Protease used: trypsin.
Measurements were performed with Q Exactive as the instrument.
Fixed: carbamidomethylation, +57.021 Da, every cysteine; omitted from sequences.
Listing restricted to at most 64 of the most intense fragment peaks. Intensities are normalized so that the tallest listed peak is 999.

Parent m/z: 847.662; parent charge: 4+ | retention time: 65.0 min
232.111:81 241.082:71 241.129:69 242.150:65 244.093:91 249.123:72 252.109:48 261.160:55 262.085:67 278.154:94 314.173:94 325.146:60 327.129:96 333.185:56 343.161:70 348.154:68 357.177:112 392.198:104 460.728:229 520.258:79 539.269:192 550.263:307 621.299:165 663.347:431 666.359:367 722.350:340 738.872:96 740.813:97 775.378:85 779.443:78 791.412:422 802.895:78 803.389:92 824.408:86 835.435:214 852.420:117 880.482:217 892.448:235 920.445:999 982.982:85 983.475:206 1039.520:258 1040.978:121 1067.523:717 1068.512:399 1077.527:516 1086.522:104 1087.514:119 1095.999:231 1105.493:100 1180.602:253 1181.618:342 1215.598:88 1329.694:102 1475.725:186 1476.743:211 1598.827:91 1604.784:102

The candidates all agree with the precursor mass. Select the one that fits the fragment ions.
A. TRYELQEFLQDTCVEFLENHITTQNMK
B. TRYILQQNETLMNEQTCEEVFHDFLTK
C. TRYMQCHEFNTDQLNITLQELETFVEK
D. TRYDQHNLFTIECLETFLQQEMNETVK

The answer is TRYELQEFLQDTCVEFLENHITTQNMK, option A. How many b and y ions match? 20 for A, 0 for B, 0 for C and 0 for D.

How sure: 99%
Annotated peaks: 920.445 b(7)+, 1067.523 b(8)+, 663.347 b(5)+, 791.412 b(6)+, 1068.512 y(9)-H2O+, 722.350 y(6)+, 550.263 b(4)+, 1039.520 a(8)+, 1180.602 b(9)+, 892.448 a(7)+, 1095.999 y(18)-NH3++, 460.728 b(7)++, 835.435 y(7)+, 1475.725 y(12)+, 621.299 y(5)+, 852.420 y(14)++, 357.177 LQD internal, 1086.522 y(9)+, 392.198 y(3)+, 1604.784 y(13)+, 278.154 y(2)+, 244.093 QD internal, 1215.598 y(10)+, 982.982 y(16)++, 520.258 y(4)+, 802.895 y(13)++, 241.129 b(2)-NH3+, 262.085 TC internal, 242.150 LQ internal, 261.160 FL internal, 252.109 NH internal